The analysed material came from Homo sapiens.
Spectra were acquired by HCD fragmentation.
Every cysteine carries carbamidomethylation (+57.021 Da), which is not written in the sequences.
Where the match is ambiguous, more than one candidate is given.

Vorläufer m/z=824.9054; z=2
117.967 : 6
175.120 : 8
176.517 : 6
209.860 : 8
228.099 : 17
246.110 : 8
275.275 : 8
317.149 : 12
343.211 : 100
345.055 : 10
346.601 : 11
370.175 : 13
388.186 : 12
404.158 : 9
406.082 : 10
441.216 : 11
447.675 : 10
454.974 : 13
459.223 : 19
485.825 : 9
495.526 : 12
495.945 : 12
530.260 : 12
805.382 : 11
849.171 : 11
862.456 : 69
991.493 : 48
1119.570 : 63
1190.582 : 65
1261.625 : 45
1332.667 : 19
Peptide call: SSAAAAAQQ(+0.98)GGYEIPAR, 98%
Calculated monoisotopic mass: 1647.7853 Da
Share of listed intensity explained: 68%
Bonds covered: 9 of 16
Protein match: Kinesin light chain 1 (KLC1, Q07866)
Residues: 196-212
Species: Homo sapiens
Observed mass: 1647.796 Da
Annotated peaks: 343.211 -> y3; 862.456 -> y8; 1190.582 -> y11; 991.493 -> y9; 1261.625 -> y12; 1332.667 -> y13; 459.223 -> b6; 228.099 -> b3-H2O; 370.175 -> b5-H2O; 317.149 -> b4; 530.260 -> b7; 388.186 -> b5; 441.216 -> b6-H2O; 246.110 -> b3; 175.120 -> y1